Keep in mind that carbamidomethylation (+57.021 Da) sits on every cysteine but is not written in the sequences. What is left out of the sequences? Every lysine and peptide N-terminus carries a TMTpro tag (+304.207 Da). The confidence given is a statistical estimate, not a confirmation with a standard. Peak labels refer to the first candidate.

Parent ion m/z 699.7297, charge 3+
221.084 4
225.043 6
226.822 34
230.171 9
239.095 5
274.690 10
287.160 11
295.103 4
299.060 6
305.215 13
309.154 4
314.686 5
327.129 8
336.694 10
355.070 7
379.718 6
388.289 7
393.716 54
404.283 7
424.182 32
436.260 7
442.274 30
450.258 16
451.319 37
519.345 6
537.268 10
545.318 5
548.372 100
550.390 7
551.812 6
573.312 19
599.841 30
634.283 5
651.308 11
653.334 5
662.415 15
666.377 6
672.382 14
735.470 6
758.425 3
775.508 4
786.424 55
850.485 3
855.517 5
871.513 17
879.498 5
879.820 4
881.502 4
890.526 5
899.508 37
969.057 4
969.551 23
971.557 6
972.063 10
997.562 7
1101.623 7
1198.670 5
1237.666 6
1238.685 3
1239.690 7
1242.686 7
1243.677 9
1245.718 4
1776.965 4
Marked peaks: 451.319 (y1), 548.372 (y2), 274.690 (y2^2), 662.415 (y3), 890.526 (y5), 1101.623 (y7), 1198.670 (y8), 599.841 (y8^2), 442.274 (b1), 573.312 (b2), 287.160 (b2^2), 672.382 (b3), 336.694 (b3^2), 786.424 (b4), 393.716 (b4^2), 899.508 (b5), 450.258 (b5^2), 881.502 (b5-H2O), 653.334 (b9-NH3^2), 545.318 (a2), 758.425 (a4), 871.513 (a5), 309.154 (internal PPN), 327.129 (internal PND), 424.182 (internal PPND), 537.268 (internal PPNDL), 651.308 (internal PPNDLN), 305.215 (cleaved tag)
Candidates:
1) HMVNLPPNDLNPK (confidence 99%)
Elemental formula: C81[13C]14H155N21[15N]4O25S; Calculated mass: 2096.1698 Da; Precursor error: -1.2 ppm; Matched intensity: 69%; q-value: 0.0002; Source protein: Aminopeptidase (B9G79_06505, A0A1Z3N6X9); Species: Bdellovibrio bacteriovorus; Residues whose order the peaks leave open: P7-N8, D9-L10

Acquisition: The biological source of the sample is Bdellovibrio bacteriovorus HD100. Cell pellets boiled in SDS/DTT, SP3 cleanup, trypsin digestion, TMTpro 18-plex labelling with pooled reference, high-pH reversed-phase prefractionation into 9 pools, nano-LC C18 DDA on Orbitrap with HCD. The sample: strain: HD100 and K-12 MG1655; material: cell pellet; genotype: wild type; medium: Ca/HEPES buffer. Digestion of the proteins employed trypsin. The mass spectrometer used for acquisition was Orbitrap Fusion Lumos.